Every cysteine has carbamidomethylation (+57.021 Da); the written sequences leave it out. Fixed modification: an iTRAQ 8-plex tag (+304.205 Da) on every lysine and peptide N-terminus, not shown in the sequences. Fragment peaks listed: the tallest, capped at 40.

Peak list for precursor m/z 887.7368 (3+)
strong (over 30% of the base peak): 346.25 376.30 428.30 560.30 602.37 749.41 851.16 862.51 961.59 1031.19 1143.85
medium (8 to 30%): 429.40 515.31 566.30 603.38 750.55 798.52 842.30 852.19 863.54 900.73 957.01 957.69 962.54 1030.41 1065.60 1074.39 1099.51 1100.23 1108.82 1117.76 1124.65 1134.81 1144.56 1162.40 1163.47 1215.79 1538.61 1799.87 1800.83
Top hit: APCTCGGGDNDQYVLM[Oxidation]SSPVGR
How sure: 0.90
Lower-ranked matches: none
Modifications: oxidation on M16 | Monoisotopic mass: 2660.1936 Da | Precursor error: -1.9 ppm | Backbone bonds with an ion: 10 of 21 | Protein: Insulin receptor substrate 2 (Irs2, F1MAL5) | Stretches of unproven order: P2-G8, D9-Q12, P19-V20, G21-R22
Interpreted peaks:
b1: 376.30
y4: 428.30
y4+i: 429.40
y5: 515.31
y6: 602.37
y6+i: 603.38
y7: 749.41
y7+i: 750.55
b13(2+): 851.16
y8: 862.51
y8+i: 863.54
b14(2+): 900.73
b15(2+): 957.01
y9: 961.59
y9+i: 962.54
b16(2+): 1030.41
b8: 1065.60
b17(2+): 1074.39
b18(2+): 1117.76
y10: 1124.65
y21(2+): 1143.85
b20(2+): 1215.79
b14: 1799.87
b14+i: 1800.83

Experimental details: Sample organism: Rattus rattus. The sample: material: INS-1E insulinoma cells; strain: INS-1E. The protease used was trypsin. Acquisition: CID on LTQ Orbitrap Velos. Fragment masses are of low resolution, good to about 0.5 m/z.